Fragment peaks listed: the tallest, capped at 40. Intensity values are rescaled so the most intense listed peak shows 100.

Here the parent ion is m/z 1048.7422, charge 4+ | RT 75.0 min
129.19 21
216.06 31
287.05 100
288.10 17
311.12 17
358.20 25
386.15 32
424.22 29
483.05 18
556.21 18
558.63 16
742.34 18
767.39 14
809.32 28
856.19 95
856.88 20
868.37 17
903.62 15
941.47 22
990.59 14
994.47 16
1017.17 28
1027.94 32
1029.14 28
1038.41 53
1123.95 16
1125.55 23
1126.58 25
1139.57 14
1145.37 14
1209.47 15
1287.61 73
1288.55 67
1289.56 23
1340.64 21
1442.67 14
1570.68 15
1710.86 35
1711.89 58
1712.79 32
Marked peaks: 556.21 = y4 | 941.47 = y8 | 1038.41 = y9 | 1125.55 = y10 | 1340.64 = y12 | 868.37 = b9 | 129.19 = y1-18 | 903.62 = b18-18^2+
Match: TAQALAQLAAQHSQSDTTSNPSWDLGATSQSPSLGQYDMK, low, 60% or none of these, low, 40%
Measured neutral mass: 4190.940 Da

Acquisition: organism=Xenopus laevis. The sample: material: egg extract; extract: biotinylated H3.3 N-terminal tail peptide pull-down, streptavidin beads. Protein cleavage by trypsin. Fragmentation by HCD; spectra measured on Orbitrap Fusion. Fragments were measured at unit resolution, so match them within 0.5 m/z.